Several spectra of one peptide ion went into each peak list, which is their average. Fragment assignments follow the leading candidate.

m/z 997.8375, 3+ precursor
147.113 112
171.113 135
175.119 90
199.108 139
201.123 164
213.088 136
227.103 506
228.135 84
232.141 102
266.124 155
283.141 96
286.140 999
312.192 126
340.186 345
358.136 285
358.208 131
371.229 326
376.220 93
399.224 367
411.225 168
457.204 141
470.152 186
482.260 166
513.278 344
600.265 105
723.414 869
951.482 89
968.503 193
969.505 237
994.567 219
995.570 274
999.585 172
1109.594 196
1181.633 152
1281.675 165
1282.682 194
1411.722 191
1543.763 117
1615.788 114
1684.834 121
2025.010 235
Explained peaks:
ion	m/z
b3	286.140
y6	723.414
internal PE	227.103
b4	399.224
internal PEI	340.186
y4	513.278
a4	371.229
y9 iso1	995.570
y9	994.567
y10	1109.594
y12 iso1	1282.682
internal PEIA	411.225
internal PEIAA	482.260
y12	1281.675
internal HQ	266.124
internal PE-CO	199.108
b2	171.113
y3-H2O	358.208
y1	147.113
y3	376.220
b9-H2O	951.482
Likeliest peptide: LGDLIDQN[Deamidated]VPEIAAMETADTGLPIHQTK
Posterior probability: 90%
Could also be: none
Modified residues: deamidation on N8; Molecular formula: C129H211N33O46S; Theoretical neutral mass: 2990.4907 Da; Explained intensity: 66%; Backbone bonds with an ion: 10 of 27; Stretches of unproven order: L1-G2, I5-E16, T17-A18, T20-L22, P23-I24, Q26-T27

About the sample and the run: The origin of the sample is Escherichia coli. The data were collected using HCD fragmentation.